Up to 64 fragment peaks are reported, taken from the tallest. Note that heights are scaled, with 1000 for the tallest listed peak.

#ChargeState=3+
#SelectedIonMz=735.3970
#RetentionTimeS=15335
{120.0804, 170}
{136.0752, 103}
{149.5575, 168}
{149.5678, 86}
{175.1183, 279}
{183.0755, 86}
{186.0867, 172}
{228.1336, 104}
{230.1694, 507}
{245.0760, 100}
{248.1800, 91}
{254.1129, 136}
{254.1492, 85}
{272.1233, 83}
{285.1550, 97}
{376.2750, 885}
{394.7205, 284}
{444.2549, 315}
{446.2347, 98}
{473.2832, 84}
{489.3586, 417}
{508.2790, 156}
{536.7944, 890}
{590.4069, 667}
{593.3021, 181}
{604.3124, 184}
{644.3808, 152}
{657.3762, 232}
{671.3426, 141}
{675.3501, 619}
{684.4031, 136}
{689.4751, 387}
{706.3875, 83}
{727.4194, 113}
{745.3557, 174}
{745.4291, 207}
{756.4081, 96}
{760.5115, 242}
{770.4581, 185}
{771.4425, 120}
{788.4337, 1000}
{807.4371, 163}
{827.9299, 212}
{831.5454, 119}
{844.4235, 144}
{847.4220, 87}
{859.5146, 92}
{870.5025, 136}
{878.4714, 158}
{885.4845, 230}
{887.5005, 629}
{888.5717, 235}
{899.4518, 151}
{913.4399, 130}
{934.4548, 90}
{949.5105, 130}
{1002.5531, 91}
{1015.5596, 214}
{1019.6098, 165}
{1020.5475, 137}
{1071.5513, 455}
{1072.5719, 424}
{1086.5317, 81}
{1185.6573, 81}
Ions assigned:
175.1183: y1
446.2347: y4
593.3021: y5
706.3875: y6
807.4371: y7
878.4714: y8
949.5105: y9
1020.5475: y10
657.3762: b4
770.4581: b5
885.4845: b6
1071.5513: b8
120.0804: Imm-F
230.1694: tag ion
Proposed peptide: (tmt)-VQEAIDEGIAAATIFSPSR
Match confidence: 0.99
Modifications: a TMT 6/10/11-plex tag on the N-terminus | Theoretical neutral mass: 2203.1688 Da | Cleavages seen: 12 of 18 | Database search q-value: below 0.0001 | Precursor neutral mass: 2203.169 Da
Probably co-isolated: (tmt)-STGEALVQGLMGAAVTLK(tmt), 3+, precursor 735.43. Ions: y1 376.2750, y2 489.3586, y3 590.4069, b4 604.3124, b5 675.3501, y4 689.4751, y5 760.5115, b6 788.4337, y6 831.5454, b7 887.5005, y7 888.5717, b8 1015.5596, y8 1019.6098

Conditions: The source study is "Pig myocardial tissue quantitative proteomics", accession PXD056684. Taxonomy: Sus scrofa domesticus. Cleaved with trypsin. Fragmentation: HCD; instrument: Orbitrap Fusion.